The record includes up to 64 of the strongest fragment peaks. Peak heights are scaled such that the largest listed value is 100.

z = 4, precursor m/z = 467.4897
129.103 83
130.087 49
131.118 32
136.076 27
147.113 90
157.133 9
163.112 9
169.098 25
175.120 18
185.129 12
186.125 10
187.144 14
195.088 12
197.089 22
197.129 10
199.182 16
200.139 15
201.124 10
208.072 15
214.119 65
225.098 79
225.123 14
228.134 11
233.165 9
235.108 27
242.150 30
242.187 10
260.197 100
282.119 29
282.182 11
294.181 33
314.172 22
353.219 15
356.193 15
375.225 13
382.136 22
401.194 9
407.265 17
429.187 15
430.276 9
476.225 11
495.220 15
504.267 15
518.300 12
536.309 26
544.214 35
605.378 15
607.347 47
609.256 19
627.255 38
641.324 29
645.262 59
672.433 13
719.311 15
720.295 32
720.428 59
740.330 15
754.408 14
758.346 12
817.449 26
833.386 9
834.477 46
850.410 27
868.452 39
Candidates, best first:
1. SHGFDTLLQNLHEDLK, probability 99%
Modifications: none | Elemental formula: C82H127N23O27 | Calculated monoisotopic mass: 1865.9272 Da | Mass error: +1.3 ppm | Matched intensity: 47% | Source protein: Tumor necrosis factor alpha-induced protein 2 (TNFAIP2, Q03169) | Organism: Homo sapiens | Order taken from the database: S1-H2, L8-Q9
Peak identities:
129.103 83 y1-18
130.087 49 y1-17
131.118 32 ?
136.076 27 ?
147.113 90 y1
157.133 9 ?
163.112 9 ?
169.098 25 ?
175.120 18 ?
185.129 12 ?
186.125 10 ?
187.144 14 ?
195.088 12 ?
197.089 22 ?
197.129 10 ?
199.182 16 ?
200.139 15 ?
201.124 10 ?
208.072 15 ?
214.119 65 ?
225.098 79 b2
225.123 14 ?
228.134 11 ?
233.165 9 ?
235.108 27 ?
242.150 30 ?
242.187 10 y2-18
260.197 100 y2
282.119 29 b3
282.182 11 ?
294.181 33 ?
314.172 22 ?
353.219 15 ?
356.193 15 LQN internal
375.225 13 y3
382.136 22 HED internal
401.194 9 a4
407.265 17 ?
429.187 15 b4
430.276 9 ?
476.225 11 ?
495.220 15 LHED internal
504.267 15 y4
518.300 12 ?
536.309 26 ?
544.214 35 b5
605.378 15 ?
607.347 47 ?
609.256 19 ?
627.255 38 b6-18
641.324 29 y5
645.262 59 b6
672.433 13 ?
719.311 15 ?
720.295 32 ?
720.428 59 ?
740.330 15 b7-18
754.408 14 y6
758.346 12 b7
817.449 26 ?
833.386 9 ?
834.477 46 ?
850.410 27 ?
868.452 39 y7

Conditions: Material from Homo sapiens was analysed. Experimental condition: material: cell line; strain: OVCAR3. Digestion: trypsin. Fragmentation by HCD.